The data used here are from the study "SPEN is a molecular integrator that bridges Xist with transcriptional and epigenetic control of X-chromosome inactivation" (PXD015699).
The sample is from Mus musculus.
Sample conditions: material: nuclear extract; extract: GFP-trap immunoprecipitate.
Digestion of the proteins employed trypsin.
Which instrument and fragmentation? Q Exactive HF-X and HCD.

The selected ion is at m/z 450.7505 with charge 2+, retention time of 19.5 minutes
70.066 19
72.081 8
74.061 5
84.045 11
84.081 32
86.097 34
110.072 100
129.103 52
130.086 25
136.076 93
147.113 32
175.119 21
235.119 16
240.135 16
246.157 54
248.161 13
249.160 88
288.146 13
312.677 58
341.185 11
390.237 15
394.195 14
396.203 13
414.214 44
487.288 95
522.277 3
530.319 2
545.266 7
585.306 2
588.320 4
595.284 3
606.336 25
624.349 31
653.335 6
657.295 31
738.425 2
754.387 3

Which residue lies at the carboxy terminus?
Lysine, symbol K.

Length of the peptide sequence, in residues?
Its length is 8 residues.

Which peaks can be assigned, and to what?
immonium P 70.066, immonium T 74.061, immonium K-NH3 84.081, immonium L/I 86.097, immonium H 110.072, y1-H2O 129.103, y1-NH3 130.086, immonium Y 136.076, y1 147.113, internal HP 235.119, internal PAA 240.135, y2 248.161, a2 249.160, y6^2 312.677, internal PAAT 341.185, y4 390.237, b3-H2O 396.203, b3 414.214, y5 487.288, y6-H2O 606.336, y6 624.349, b6 653.335, b7 754.387

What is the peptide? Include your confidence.
YIHPAATK
Estimated probability: 99%
Competing matches: -

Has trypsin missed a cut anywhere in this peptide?
None present.

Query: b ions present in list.
b3, b6 and b7.

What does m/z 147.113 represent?
The peak at m/z 147.113 comes from y1, that is, the last residue (K), charge 1+.

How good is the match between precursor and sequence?
Calculation gives m/z 450.7505, hence an error of -0.1 ppm.